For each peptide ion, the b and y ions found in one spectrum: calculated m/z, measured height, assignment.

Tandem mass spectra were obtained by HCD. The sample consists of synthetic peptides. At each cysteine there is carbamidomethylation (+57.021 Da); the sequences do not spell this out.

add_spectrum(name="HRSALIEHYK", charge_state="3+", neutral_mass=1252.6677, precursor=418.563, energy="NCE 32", data=[(147.113, 479, "y1"), (147.587, 73, "b2++"), (191.103, 205, "b3++"), (226.622, 365, "b4++"), (283.164, 439, "b5++"), (310.176, 560, "y2"), (339.706, 66, "b6++"), (345.184, 93, "y5++"), (404.227, 415, "b7++"), (447.235, 344, "y3"), (452.236, 506, "b4"), (472.757, 417, "b8++"), (565.320, 862, "b5"), (576.278, 448, "y4"), (678.405, 228, "b6"), (689.362, 206, "y5"), (807.447, 999, "b7")])

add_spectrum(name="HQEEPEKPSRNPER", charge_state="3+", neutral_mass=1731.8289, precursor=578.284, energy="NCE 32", data=[(175.119, 173, "y1"), (266.125, 276, "b2"), (395.167, 31, "b3"), (492.273, 424, "y8++"), (515.257, 61, "y4"), (524.210, 101, "b4"), (605.320, 463, "y10++"), (669.842, 237, "y11++"), (734.363, 999, "y12++"), (750.305, 90, "b6"), (779.866, 111, "b13++"), (798.392, 939, "y13++")])

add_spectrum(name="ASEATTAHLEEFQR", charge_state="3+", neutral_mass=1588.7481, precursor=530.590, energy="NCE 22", data=[(159.076, 343, "b2"), (175.119, 14, "y1"), (288.119, 109, "b3"), (303.178, 9, "y2"), (359.156, 70, "b4"), (385.177, 13, "b8++"), (411.211, 32, "y6++"), (441.719, 8, "b9++"), (450.246, 30, "y3"), (479.741, 54, "y7++"), (515.259, 134, "y8++"), (565.783, 205, "y9++"), (579.289, 37, "y4"), (616.307, 589, "y10++"), (651.826, 870, "y11++"), (708.326, 50, "b13++"), (708.331, 50, "y5"), (716.347, 999, "y12++"), (759.863, 294, "y13++"), (821.415, 23, "y6"), (958.474, 17, "y7")])

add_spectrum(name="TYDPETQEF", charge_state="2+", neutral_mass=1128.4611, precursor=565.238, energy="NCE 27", data=[(166.086, 999, "y1"), (265.118, 99, "b2"), (295.129, 63, "y2"), (380.145, 124, "b3"), (606.241, 63, "b5"), (707.288, 75, "b6"), (750.330, 45, "y6"), (835.347, 116, "b7"), (964.389, 185, "b8")])